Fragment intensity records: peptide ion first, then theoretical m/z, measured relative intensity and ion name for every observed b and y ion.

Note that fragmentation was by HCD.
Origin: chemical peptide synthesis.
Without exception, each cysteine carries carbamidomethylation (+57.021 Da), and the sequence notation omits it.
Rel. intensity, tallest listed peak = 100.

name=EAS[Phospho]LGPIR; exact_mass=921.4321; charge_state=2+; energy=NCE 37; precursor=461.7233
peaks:
175.119 <22> (y1)
201.087 <2> (b2)
288.203 <3> (y2)
385.256 <31> (y3)
442.277 <100> (y4)
555.361 <11> (y5)

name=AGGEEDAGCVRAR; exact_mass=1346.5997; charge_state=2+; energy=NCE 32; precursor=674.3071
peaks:
129.066 <2> (b2)
175.119 <10> (y1)
186.087 <3> (b3)
246.156 <5> (y2)
315.130 <4> (b4)
359.693 <1> (y6^2)
395.211 <100> (y7^2)
402.257 <1> (y3)
452.725 <13> (y8^2)
501.326 <2> (y4)
517.246 <13> (y9^2)
559.199 <7> (b6)
581.767 <3> (y10^2)
587.251 <2> (b12^2)
610.278 <7> (y11^2)
630.237 <2> (b7)
638.789 <6> (y12^2)
718.378 <3> (y6)
789.415 <8> (y7)
847.289 <1> (b9)
904.442 <3> (y8)
1102.458 <4> (b11)
1173.495 <5> (b12)

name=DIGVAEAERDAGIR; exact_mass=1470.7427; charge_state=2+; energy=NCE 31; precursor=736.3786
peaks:
175.119 <20> (y1)
229.118 <5> (b2)
286.140 <17> (b3)
345.224 <2> (y3)
385.208 <4> (b4)
416.262 <68> (y4)
444.238 <13> (y8^2)
456.245 <2> (b5)
508.760 <1> (y9^2)
531.289 <3> (y5)
544.278 <2> (y10^2)
585.288 <2> (b6)
622.323 <6> (y12^2)
678.865 <100> (y13^2)
687.390 <4> (y6)
941.469 <3> (b9)
1056.496 <27> (b10)
1087.549 <1> (y10)
1297.638 <5> (b13)

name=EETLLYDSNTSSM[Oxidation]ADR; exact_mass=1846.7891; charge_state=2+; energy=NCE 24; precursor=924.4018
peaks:
175.119 <4> (y1)
259.092 <6> (b2)
290.146 <3> (y2)
360.140 <18> (b3)
361.183 <5> (y3)
473.224 <21> (b4)
508.218 <3> (y4)
586.308 <18> (b5)
595.250 <7> (y5)
631.751 <4> (y11^2)
682.282 <11> (y6)
688.293 <5> (y12^2)
744.835 <4> (y13^2)
749.372 <7> (b6)
783.330 <9> (y7)
795.359 <6> (y14^2)
864.399 <3> (b7)
897.373 <12> (y8)
951.431 <2> (b8)
984.405 <25> (y9)
1065.474 <1> (b9)
1099.432 <56> (y10)
1166.521 <2> (b10)
1262.495 <100> (y11)
1375.579 <37> (y12)
1488.663 <7> (y13)
1589.711 <2> (y14)

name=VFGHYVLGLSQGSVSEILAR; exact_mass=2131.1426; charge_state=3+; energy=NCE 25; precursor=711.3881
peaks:
175.119 <17> (y1)
246.156 <13> (y2)
359.240 <15> (y3)
394.237 <6> (y7^2)
441.224 <5> (b4)
472.324 <5> (y4)
493.777 <15> (b9^2)
537.293 <8> (b10^2)
573.809 <7> (y11^2)
601.367 <8> (y5)
629.833 <22> (b12^2)
630.351 <6> (y12^2)
673.349 <17> (b13^2)
688.399 <100> (y6)
703.356 <17> (b6)
787.467 <32> (y7)
816.440 <18> (b7)
873.462 <30> (b8)
874.499 <32> (y8)
887.462 <8> (b17^2)
931.521 <81> (y9)
986.546 <44> (b9)
1059.579 <13> (y10)
1073.578 <14> (b10)
1146.611 <14> (y11)
1345.690 <6> (b13)

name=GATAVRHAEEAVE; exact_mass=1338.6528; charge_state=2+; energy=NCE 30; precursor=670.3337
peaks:
148.060 <5> (y1)
230.114 <2> (b3)
247.129 <6> (y2)
301.151 <1> (b4)
382.712 <2> (b8^2)
447.233 <9> (b9^2)
511.754 <45> (b10^2)
547.273 <100> (b11^2)
556.320 <3> (b6)
596.807 <16> (b12^2)
606.304 <1> (y11^2)
693.379 <3> (b7)
764.416 <4> (b8)
893.459 <4> (b9)
940.448 <2> (y8)
1022.501 <4> (b10)
1039.517 <2> (y9)
1093.538 <8> (b11)
1192.607 <1> (b12)

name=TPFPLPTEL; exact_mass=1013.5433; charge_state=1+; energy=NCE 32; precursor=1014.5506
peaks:
199.108 <25> (b2)
261.145 <6> (y2)
346.176 <26> (b3)
362.192 <8> (y3)
443.229 <30> (b4)
459.245 <100> (y4)
556.313 <25> (b5)
572.329 <7> (y5)
669.382 <22> (y6)
754.413 <1> (b7)
816.450 <8> (y7)
883.456 <2> (b8)
913.503 <2> (y8)

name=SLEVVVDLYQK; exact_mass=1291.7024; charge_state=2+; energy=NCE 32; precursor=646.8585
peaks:
147.113 <15> (y1)
201.123 <100> (b2)
275.171 <14> (y2)
330.166 <68> (b3)
429.234 <18> (b4)
438.235 <26> (y3)
528.303 <7> (b5)
551.319 <21> (y4)
666.346 <28> (y5)
765.414 <54> (y6)
864.483 <63> (y7)
963.551 <34> (y8)
1092.594 <28> (y9)

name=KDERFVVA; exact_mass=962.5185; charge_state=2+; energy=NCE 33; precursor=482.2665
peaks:
189.123 <31> (y2)
244.129 <6> (b2)
265.140 <4> (b4^2)
338.674 <13> (b5^2)
373.172 <2> (b3)
388.208 <63> (b6^2)
437.743 <25> (b7^2)
529.273 <9> (b4)
591.361 <10> (y5)
676.341 <17> (b5)
720.404 <44> (y6)
775.410 <63> (b6)
835.431 <100> (y7)
874.478 <7> (b7)